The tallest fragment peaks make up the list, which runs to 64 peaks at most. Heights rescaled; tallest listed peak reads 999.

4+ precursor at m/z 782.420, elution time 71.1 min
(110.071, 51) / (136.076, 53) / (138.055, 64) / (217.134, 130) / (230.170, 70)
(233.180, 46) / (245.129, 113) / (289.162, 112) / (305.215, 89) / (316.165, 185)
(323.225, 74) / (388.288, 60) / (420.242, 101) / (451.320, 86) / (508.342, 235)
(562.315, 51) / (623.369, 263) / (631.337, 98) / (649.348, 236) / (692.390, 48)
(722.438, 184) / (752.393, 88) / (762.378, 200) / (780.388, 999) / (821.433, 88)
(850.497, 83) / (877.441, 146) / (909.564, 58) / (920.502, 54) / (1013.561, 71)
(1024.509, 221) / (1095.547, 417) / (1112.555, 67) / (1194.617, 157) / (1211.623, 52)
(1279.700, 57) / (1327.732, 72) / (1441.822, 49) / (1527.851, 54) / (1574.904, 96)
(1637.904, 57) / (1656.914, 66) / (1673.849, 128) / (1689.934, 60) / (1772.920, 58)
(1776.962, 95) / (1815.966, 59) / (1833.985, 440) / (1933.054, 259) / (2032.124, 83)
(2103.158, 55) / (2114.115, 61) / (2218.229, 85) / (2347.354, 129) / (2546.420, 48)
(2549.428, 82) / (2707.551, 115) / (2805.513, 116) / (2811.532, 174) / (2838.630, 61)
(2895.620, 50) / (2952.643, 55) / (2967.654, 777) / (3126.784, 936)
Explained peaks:
451.320,y1
508.342,y2
623.369,y3
722.438,y4
850.497,y5
1013.561,y6
1574.904,y8
1689.934,y9
1776.962,y10
1833.985,y11
1933.054,y12
2032.124,y13
2103.158,y14
562.315,b2
649.348,b3
780.388,b4
877.441,b5
1024.509,b6
1095.547,b7
1194.617,b8
2114.115,b14
1815.966,y11-H2O
631.337,b3-H2O
762.378,b4-H2O
752.393,a4
217.134,int(PF-CO)
245.129,int(PF)
316.165,int(PFA)
692.390,int(GSDK(+304.21))
136.076,imm(Y)
305.215,whole tag
Matches:
* (+304.21)-QESMPFAVVGSDK(+304.21)EYQVN(+0.98)GK(+304.21) | 0.99
Modifications: a TMTpro tag on the N-terminus, a TMTpro tag on K13, deamidation on N18 and a TMTpro tag on K20; Bonds covered: 17 of 19; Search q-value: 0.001; Order not shown by the fragments: Q1-E2, K13-E14

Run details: The sample comes from Rattus norvegicus. Recorded for this sample: material: hippocampus; time: aged (70 weeks old at start); tmt mix: ethanol gavage and water gavage rats; fraction: 3. Proteins were proteolysed with trypsin. Mass spectrometer: Q Exactive HF.